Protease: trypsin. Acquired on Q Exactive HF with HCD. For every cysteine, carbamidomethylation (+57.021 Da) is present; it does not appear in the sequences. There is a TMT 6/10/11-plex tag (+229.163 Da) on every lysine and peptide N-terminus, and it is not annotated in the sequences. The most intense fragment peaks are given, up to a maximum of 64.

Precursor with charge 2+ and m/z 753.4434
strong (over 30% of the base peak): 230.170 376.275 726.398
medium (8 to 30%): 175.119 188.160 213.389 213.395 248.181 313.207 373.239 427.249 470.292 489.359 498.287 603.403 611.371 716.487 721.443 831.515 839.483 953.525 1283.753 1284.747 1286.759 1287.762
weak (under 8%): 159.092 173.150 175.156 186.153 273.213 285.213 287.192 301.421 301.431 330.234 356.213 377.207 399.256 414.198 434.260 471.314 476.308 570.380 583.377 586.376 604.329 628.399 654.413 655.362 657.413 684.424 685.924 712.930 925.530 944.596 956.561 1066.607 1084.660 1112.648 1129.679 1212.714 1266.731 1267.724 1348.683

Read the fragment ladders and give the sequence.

Charge 2+ and m/z 753.4434 put the neutral mass of the precursor at 1504.872 Da.

The y series goes from the C-terminus, and its starting value is water plus a proton (19.018):
y1 376.275: +357.257 = K(+229.16)
y2 489.359: +113.084 = L/I
y3 603.403: +114.044 = N
y4 716.487: +113.084 = L/I
y5 831.515: +115.028 = D
y6 944.596: +113.081 = L/I
y8 1129.679: +185.083 = a mass that would fit A + N, or G + Q
Subtracting the last y ion from MH+: 376.20 = M(+15.99) with the terminal +229.16

Partial sequence: M(ox)(185.083 Da)LDLNLK. Each L may be isoleucine.

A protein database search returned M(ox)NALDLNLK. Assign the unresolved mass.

185.083: NA, 185.080 by calculation
Peptide mass: 1504.869 Da (calculated).

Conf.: 0.99
Matched peaks: 230.17 tag ion, 376.28 y1, 377.21 b1, 427.25 b2-CH4SO, 489.36 y2, 498.29 b3-CH4SO, 586.38 y3-NH3, 603.40 y3, 611.37 b4-CH4SO, 716.49 y4, 721.44 p-CH4SO++, 726.40 b5-CH4SO, 831.52 y5, 839.48 b6-CH4SO, 944.60 y6, 953.53 b7-CH4SO, 1066.61 b8-CH4SO, 1112.65 y8-NH3, 1129.68 y8